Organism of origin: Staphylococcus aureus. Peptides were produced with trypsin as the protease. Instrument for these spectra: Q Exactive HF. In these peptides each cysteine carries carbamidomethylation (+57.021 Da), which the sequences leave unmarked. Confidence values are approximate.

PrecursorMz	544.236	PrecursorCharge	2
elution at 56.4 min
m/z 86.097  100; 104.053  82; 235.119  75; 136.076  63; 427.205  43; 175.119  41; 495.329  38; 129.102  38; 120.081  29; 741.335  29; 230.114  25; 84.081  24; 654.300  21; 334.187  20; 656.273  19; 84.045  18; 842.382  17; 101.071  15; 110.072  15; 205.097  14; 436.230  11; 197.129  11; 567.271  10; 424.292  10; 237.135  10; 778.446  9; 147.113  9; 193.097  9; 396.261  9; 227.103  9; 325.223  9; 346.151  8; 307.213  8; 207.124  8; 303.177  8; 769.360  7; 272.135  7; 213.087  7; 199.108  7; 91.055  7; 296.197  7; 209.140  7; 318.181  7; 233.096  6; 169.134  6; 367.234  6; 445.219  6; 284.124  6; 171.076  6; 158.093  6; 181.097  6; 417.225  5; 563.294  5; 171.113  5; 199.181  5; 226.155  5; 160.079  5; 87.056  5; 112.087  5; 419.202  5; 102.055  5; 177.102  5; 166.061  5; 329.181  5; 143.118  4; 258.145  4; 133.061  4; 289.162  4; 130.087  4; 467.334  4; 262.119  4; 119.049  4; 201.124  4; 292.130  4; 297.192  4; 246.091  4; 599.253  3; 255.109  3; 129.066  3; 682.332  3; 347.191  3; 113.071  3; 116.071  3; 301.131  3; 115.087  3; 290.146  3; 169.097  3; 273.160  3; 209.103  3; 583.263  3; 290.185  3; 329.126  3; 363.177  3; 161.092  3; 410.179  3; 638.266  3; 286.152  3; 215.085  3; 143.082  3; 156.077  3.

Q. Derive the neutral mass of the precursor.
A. Computed: 1086.457 Da. Method: (m/z − 1.00728) × 2.

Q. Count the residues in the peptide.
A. Its length is 10 residues.

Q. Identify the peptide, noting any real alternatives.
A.
* GGMTSSMFNR	99%

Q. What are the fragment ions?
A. 87.056 (a2+), 104.053 (immonium M), 112.087 (immonium R-NH3), 120.081 (immonium F), 158.093 (y1-NH3+), 175.119 (y1+), 246.091 (b3+), 272.135 (y2-NH3+), 289.162 (y2+), 329.126 (b4-H2O+), 419.202 (y3-NH3+), 436.230 (y3+), 567.271 (y4+), 654.300 (y5+), 741.335 (y6+), 842.382 (y7+)

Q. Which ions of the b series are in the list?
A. b3.

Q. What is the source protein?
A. Glycosyl transferase family 1 (CNH36_05185, A0AAU8WNK0), residues 16 to 25; it is shared, with other genes numbering 7.

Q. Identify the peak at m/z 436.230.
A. m/z 436.230 is assigned as y3+, that is, the last 3 residues (FNR), charge 1+.